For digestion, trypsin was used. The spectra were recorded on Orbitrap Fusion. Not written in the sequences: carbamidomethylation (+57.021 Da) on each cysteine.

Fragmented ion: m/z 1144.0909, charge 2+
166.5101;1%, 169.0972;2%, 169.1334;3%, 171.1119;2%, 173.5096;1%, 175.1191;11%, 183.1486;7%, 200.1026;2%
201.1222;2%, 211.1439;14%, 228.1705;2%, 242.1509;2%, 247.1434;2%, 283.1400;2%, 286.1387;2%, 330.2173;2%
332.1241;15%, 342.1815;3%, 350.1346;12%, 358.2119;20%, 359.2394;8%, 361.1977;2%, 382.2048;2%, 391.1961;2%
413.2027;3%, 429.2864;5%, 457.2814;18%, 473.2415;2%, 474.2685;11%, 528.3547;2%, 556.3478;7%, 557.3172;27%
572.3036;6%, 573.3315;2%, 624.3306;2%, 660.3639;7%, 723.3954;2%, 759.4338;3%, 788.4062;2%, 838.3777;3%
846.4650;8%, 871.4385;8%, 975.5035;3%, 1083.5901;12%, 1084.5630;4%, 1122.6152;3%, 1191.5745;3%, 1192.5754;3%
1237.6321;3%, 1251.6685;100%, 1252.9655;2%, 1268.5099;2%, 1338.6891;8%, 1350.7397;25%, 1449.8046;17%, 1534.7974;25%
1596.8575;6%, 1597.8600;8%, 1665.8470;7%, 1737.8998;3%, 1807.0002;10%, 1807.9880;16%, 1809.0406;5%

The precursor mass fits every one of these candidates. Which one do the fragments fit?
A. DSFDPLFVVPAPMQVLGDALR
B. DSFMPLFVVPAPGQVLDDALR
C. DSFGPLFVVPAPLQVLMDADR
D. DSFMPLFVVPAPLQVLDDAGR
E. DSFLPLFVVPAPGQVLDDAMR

(B)
Matches (b and y ions) = 4 for A, 11 for B, 2 for C, 9 for D and 2 for E.

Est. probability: 99%
Peak assignments:
175.1191,y1
359.2394,y3
474.2685,y4
1083.5901,y10
1251.6685,y12
1350.7397,y13
1449.8046,y14
1596.8575,y15
1807.0002,y17
350.1346,b3
838.3777,b7
846.4650,y16-H2O++
332.1241,b3-H2O
169.0972,int. PA
183.1486,int. PL-CO
211.1439,int. PL
247.1434,int. FV
283.1400,int. PGQ
342.1815,int. MPL
358.2119,int. PLF
457.2814,int. PLFV
556.3478,int. PLFVV
1597.8600,y15 M+1